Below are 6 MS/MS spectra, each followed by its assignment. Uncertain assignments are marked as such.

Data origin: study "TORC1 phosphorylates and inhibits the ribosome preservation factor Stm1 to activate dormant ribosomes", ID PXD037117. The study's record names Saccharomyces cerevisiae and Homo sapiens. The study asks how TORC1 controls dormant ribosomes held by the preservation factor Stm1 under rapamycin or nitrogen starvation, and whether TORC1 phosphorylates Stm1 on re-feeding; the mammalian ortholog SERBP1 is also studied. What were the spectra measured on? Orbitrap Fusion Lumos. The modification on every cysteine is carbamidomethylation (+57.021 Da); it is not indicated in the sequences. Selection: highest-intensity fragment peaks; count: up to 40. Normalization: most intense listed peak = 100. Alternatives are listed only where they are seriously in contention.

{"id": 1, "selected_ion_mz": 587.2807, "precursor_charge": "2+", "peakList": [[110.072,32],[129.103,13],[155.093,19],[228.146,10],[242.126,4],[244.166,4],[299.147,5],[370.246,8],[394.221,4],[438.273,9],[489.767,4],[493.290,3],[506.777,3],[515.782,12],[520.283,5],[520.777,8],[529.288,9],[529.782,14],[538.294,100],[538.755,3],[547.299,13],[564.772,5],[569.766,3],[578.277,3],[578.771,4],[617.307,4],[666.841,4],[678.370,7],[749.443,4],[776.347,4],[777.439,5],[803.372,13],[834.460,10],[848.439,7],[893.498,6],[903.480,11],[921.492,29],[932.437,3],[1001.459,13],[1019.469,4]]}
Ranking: no confident match
Observed mass: 1172.547 Da

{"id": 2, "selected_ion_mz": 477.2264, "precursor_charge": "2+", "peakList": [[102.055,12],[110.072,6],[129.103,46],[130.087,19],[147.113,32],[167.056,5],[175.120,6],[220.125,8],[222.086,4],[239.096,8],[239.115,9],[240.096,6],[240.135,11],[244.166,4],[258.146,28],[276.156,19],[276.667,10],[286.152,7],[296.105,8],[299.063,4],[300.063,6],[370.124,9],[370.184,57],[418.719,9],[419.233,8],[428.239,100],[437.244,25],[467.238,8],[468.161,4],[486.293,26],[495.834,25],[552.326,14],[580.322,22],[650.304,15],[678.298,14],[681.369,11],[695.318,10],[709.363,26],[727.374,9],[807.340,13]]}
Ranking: {"KEPRS[Phospho]EK": "confident"}
Formula: C36H65N12O16P | Observed mass: 952.438 Da
Peak annotations: p-H3PO4^2 = 428.239, y1-H2O = 129.103, y1 = 147.113, b2 = 258.146, b6-H3PO4 = 709.363, b5-H3PO4 = 580.322, y1-NH3 = 130.087, y2 = 276.156, a5 = 650.304, b5 = 678.298, b6 = 807.340, imm. E = 102.055, b2-H2O = 240.135, y6-H3PO4 = 727.374

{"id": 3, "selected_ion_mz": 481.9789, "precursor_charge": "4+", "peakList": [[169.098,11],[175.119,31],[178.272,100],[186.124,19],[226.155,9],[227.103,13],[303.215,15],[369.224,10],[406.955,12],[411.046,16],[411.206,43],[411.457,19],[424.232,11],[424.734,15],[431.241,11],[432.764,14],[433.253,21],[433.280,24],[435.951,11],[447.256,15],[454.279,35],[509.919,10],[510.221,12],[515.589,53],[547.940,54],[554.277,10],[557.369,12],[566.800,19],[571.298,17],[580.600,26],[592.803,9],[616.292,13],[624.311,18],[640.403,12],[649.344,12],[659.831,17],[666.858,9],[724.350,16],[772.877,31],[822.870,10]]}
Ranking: {"GKPPEADGVDRS[Phospho]FGEKR": "confident"}
Formula: C78H126N25O30P | Observed mass: 1923.886 Da
Peak annotations: y1 = 175.119, y14-H3PO4^2 = 772.877, y15^3 = 580.600, b2 = 186.124, y10-H3PO4^2 = 566.800, y11-H3PO4^2 = 624.311, y12-H3PO4^2 = 659.831, y13-H3PO4^2 = 724.350, y2 = 303.215, internal PPEAD = 510.221, b2-NH3 = 169.098, y7-H3PO4^2 = 431.241

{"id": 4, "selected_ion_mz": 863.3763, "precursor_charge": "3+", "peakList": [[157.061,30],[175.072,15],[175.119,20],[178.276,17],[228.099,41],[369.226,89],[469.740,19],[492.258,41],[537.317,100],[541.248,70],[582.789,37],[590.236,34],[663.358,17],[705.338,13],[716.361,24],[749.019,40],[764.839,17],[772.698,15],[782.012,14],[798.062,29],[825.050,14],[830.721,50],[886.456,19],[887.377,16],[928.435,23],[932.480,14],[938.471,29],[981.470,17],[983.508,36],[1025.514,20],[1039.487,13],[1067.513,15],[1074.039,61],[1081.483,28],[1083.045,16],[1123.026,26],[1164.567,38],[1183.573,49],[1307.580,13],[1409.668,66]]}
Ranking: unidentified
Observed mass: 2587.107 Da

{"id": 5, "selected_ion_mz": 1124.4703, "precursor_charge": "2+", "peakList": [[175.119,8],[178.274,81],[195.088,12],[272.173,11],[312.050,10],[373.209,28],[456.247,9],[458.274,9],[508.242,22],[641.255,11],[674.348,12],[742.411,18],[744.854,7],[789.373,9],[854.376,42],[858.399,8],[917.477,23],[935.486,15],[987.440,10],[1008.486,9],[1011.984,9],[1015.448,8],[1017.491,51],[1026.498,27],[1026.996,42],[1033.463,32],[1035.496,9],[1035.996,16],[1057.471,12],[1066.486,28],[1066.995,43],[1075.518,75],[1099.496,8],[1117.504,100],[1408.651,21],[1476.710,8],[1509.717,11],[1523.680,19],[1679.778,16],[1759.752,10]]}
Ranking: no confident match
Observed mass: 2246.926 Da

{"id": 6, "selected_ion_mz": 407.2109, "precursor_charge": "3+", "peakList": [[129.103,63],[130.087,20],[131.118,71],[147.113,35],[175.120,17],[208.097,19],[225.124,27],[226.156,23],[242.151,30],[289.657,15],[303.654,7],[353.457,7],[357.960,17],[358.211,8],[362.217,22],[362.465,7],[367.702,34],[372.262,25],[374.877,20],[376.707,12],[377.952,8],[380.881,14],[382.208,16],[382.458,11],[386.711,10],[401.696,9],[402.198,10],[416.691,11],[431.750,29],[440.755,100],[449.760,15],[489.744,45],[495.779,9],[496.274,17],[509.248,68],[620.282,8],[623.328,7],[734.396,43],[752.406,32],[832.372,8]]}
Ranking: unassigned
Observed mass: 1218.611 Da